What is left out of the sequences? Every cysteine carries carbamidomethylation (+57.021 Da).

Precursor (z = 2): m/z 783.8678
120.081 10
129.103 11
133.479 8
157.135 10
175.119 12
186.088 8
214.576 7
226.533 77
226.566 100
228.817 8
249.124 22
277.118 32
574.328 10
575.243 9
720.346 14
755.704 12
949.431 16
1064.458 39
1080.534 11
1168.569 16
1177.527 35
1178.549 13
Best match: EFIIDNDEVESTR (firm)
Mods: none
Molecular formula: C66H103N17O27
Monoisotopic mass: 1565.7209 Da
Error: +0.1 ppm
Bonds covered: 6 of 12
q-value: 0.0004
Residues the ladder does not order: E1-F2, N6-D7, E8-T12
Identified fragments: 1064.458: y(9), 1177.527: y(10), 277.118: b(2), 249.124: a(2), 949.431: y(8), 720.346: y(6), 175.119: y(1), 120.081: imm F

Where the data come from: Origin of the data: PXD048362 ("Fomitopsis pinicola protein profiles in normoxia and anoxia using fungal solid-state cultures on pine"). The biological source of the sample is Fomitopsis pinicola. Proteins were digested with trypsin. Which instrument? Orbitrap Exploris 480.